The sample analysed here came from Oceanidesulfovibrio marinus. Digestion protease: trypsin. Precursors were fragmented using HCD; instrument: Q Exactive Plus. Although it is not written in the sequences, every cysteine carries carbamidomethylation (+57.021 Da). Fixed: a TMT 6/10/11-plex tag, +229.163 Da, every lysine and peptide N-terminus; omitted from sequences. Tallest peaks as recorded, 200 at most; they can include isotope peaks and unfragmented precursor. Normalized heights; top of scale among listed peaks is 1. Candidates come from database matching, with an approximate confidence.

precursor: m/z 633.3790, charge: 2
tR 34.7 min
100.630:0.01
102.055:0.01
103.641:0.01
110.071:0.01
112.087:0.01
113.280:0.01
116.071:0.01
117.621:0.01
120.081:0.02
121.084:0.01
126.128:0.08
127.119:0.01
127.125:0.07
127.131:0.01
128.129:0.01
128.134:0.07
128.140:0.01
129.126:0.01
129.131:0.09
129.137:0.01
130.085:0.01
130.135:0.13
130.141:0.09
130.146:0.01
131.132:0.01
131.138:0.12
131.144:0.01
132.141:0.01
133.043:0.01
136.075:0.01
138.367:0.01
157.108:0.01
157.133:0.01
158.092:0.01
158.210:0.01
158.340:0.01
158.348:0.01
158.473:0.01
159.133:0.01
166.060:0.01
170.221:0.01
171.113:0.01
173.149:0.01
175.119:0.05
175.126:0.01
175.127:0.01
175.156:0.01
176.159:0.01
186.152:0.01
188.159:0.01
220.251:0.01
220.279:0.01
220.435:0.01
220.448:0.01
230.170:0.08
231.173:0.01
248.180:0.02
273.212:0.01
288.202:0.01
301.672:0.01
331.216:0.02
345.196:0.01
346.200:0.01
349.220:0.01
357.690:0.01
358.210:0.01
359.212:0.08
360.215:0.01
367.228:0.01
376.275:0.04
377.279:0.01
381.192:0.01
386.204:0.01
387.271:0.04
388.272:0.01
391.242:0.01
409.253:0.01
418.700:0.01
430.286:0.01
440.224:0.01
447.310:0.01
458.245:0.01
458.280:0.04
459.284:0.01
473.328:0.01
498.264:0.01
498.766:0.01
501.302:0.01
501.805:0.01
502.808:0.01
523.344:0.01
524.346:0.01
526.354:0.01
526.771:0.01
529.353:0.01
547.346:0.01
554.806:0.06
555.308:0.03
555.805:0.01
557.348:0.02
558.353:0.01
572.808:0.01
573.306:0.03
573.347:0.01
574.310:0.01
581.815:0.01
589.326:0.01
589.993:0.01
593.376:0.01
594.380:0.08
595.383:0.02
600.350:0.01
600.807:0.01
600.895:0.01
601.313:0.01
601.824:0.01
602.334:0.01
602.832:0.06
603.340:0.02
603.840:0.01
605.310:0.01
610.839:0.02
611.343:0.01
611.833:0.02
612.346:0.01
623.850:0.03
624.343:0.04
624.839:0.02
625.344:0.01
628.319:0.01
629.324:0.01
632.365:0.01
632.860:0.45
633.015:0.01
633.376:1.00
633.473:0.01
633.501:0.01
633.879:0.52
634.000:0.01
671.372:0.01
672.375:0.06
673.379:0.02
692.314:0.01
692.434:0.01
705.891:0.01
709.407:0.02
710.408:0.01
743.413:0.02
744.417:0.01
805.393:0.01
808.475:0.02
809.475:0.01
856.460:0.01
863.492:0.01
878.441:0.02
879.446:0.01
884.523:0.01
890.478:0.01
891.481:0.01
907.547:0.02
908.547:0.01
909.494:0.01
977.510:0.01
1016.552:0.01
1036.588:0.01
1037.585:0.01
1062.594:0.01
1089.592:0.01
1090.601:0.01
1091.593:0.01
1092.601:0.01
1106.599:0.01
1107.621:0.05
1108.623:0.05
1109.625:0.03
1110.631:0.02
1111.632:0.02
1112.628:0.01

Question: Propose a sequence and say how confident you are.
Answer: EVVDAFK
Confidence: very strong, 99%
Other possibilities: nothing close

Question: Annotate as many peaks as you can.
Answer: 633.376 is parent^2; 633.879 is parent^2+i; 130.135 is tag reporter; 131.138 is tag reporter; 130.141 is tag reporter; 129.131 is tag reporter; 126.128 is tag reporter; 230.170 is intact tag; 594.380 is y3; 359.212 is b1; 127.125 is tag reporter; 128.134 is tag reporter; 672.375 is b4; 458.280 is b2; 376.275 is y1; 709.407 is y4; 808.475 is y5; 907.547 is y6; 120.081 is imm(F); 557.348 is b3; 743.413 is b5; 595.383 is y3+i; 673.379 is b4+i; 331.216 is a1; 523.344 is y2; 430.286 is a2; 890.478 is b6; 129.137 is tag reporter; 127.131 is tag reporter; 809.475 is y5+i; 360.215 is b1+i; 744.417 is b5+i; 908.547 is y6+i; 231.173 is intact tag+i; 128.129 is tag reporter; 891.481 is b6+i; 377.279 is y1+i; 710.408 is y4+i; 132.141 is tag reporter+i; 524.346 is y2+i; 558.353 is b3+i; 131.144 is tag reporter; 459.284 is b2+i; 131.132 is tag reporter; 127.119 is tag reporter; 130.146 is tag reporter; 102.055 is imm(E); 121.084 is imm(F)+i; 529.353 is a3; 128.140 is tag reporter; 129.126 is tag reporter